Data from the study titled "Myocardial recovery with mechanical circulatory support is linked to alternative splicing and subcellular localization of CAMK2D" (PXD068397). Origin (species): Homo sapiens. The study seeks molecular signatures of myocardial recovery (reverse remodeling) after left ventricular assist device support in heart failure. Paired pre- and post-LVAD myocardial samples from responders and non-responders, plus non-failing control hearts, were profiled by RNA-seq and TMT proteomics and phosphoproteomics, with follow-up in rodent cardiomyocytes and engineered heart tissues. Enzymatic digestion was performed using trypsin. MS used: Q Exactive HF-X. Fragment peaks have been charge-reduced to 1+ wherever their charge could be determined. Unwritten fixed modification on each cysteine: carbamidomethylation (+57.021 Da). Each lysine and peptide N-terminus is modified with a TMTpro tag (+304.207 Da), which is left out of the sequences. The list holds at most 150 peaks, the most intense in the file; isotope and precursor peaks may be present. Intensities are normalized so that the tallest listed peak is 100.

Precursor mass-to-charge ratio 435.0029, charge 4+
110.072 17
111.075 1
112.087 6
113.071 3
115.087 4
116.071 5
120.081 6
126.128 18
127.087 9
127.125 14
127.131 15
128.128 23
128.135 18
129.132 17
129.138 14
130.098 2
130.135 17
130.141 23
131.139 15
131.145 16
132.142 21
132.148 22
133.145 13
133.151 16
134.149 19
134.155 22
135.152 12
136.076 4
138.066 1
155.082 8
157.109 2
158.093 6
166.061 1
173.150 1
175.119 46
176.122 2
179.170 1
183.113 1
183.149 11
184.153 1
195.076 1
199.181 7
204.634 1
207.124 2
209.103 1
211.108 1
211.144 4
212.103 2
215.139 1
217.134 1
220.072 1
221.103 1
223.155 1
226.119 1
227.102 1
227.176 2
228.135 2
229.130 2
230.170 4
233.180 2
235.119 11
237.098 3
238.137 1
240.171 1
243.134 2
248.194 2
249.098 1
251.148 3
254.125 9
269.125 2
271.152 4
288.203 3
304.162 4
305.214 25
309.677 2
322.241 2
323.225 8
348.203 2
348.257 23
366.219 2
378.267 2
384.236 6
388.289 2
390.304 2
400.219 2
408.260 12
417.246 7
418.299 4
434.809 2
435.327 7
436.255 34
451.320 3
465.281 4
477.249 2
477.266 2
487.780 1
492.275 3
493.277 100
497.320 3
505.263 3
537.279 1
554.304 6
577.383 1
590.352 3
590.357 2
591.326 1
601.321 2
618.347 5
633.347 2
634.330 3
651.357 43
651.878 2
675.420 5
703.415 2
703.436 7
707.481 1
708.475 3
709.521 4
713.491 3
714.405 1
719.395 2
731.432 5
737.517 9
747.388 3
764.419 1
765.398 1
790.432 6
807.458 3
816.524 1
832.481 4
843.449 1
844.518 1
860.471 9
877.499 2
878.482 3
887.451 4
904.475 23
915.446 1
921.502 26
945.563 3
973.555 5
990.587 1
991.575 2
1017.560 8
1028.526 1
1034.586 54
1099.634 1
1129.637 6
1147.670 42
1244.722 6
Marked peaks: b(2) 493.28, y(8) 1034.59, y(1) 175.12, y(5) 651.36, y(9) 1147.67, y(7) 921.50, tag ion 305.21, reporter ion 130.14, reporter ion 128.13, y(7)-NH3 904.48, reporter ion 132.15, reporter ion 134.16, reporter ion 132.14, reporter ion 134.15, reporter ion 128.14, reporter ion 126.13, reporter ion 129.13, reporter ion 130.14, imm. H 110.07, reporter ion 133.15, reporter ion 131.15, reporter ion 131.14, reporter ion 127.13, reporter ion 127.13, reporter ion 129.14, reporter ion 133.15, reporter ion 135.15, a(1) 408.26, internal PH 235.12, internal PL-CO 183.15, internal GP-CO 127.09, y(8)-NH3 1017.56, internal GP 155.08, internal LI-CO 199.18, y(3) 417.25, imm. R-NH3 112.09, y(1)-NH3 158.09, y(10) 1244.72, y(6)-NH3 790.43, y(4) 554.30, internal INR 384.24, a(4) 675.42, internal PL 211.14, internal NR 271.15, a(2) 465.28, y(2) 304.16, internal HL 251.15, y(5)-NH3 634.33, y(6) 807.46, internal LINR 497.32, internal NRPH 505.26, b(4) 703.42, b(9)-H2O^2 651.88, y(1)-H2O 157.11, internal LI 227.18, internal PH-CO 207.12, internal IN 228.14, y(1) isotope 176.12, internal PHLE 477.25, y(3)-NH3 400.22, y(5)-H2O 633.35, internal PHL 348.20, internal LE 243.13, internal HL-CO 223.16, y(4)-NH3 537.28, internal LE-CO 215.14, imm. H isotope 111.08, internal PL-CO isotope 184.15
Candidates, best first:
1) MGPLINRPHLER 99%
Formula: C70[13C]7H130N22[15N]2O19S
Theoretical neutral mass: 1735.9840 Da
Share of listed intensity explained: 76%
Protein match: 4-trimethylaminobutyraldehyde dehydrogenase (ALDH9A1, P49189)
Protein positions: 327-338
Organism: Homo sapiens
Precursor neutral mass: 1735.982 Da